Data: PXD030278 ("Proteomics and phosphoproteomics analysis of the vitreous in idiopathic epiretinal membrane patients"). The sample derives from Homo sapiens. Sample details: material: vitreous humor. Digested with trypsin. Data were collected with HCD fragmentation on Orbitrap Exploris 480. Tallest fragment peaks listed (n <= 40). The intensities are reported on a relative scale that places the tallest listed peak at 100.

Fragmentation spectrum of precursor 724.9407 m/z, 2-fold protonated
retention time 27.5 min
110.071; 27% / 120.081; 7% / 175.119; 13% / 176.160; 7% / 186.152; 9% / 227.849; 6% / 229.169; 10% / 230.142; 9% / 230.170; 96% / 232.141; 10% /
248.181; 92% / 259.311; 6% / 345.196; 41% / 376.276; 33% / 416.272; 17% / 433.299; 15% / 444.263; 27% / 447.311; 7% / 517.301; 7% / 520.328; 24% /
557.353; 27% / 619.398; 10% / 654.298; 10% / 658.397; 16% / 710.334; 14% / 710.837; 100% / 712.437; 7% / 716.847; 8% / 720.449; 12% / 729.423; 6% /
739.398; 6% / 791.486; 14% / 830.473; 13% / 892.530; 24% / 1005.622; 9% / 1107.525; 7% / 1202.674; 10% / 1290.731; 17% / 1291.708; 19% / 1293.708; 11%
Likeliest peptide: [TMT6plex]-DVLTATVSGK[TMT6plex]
Reliability: almost certain, 99%
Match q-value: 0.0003 | From protein: Inter-alpha-trypsin inhibitor heavy chain H4 (ITIH4, Q14624) | Location: 503-512 | Neutral mass: 1447.867 Da | Cleavage: one end was not made by the enzyme | Residues whose order the peaks leave open: none
What each peak is:
cleaved tag: 230.170
b1: 345.196
y1: 376.276
a2: 416.272
y2: 433.299
b2: 444.263
y3: 520.328
b3: 557.353
y4: 619.398
b4: 658.397
y5: 720.449
b5: 729.423
y6: 791.486
b6: 830.473
y7: 892.530
y8: 1005.622